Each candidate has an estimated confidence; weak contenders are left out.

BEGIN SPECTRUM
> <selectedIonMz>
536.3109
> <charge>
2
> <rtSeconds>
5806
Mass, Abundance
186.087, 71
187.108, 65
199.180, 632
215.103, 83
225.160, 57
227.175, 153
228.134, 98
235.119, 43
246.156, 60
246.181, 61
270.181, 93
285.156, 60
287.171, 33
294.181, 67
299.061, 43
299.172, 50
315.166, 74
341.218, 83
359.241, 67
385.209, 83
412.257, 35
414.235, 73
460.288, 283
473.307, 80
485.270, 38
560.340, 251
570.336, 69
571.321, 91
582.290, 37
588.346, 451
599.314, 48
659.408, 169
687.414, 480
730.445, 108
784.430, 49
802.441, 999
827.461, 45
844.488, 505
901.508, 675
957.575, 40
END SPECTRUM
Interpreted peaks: [(246.156, "y2"), (359.241, "y3"), (460.288, "y4"), (588.346, "y5"), (687.414, "y6"), (802.441, "y7"), (901.508, "y8"), (270.181, "b3"), (385.209, "b4"), (570.336, "y5-H2O"), (571.321, "y5-NH3"), (784.430, "y7-H2O"), (187.108, "internal VD-CO"), (215.103, "internal VD"), (228.134, "internal VQ"), (414.235, "internal QTIA")]
Top hit: GIVDVQTIAR
Match confidence: 99%
Competing matches: none
Mods: none
Formula: C46H82N14O15
Theoretical neutral mass: 1070.6084 Da
Precursor error: -1.1 ppm
Bonds covered: 7 of 9
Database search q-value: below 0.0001
Protein: S-adenosylmethionine synthase (metK, Q8KEG7)
Probable second peptide in the scan: LINAVSGGLVK/2 at m/z 535.83, with b2 227.175, y2 246.181, b3 341.218, b4 412.257, y5 473.307, y6 560.340, y7 659.408, y8 730.445, y9 844.488, y10 957.575

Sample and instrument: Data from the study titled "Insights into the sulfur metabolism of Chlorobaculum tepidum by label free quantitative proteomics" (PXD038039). The sample material stems from Chlorobaculum tepidum TLS. Experimental condition: material: whole cell lysate; time: 40 hours post incubation. Digestion was done with trypsin. Fragmentation mode: HCD.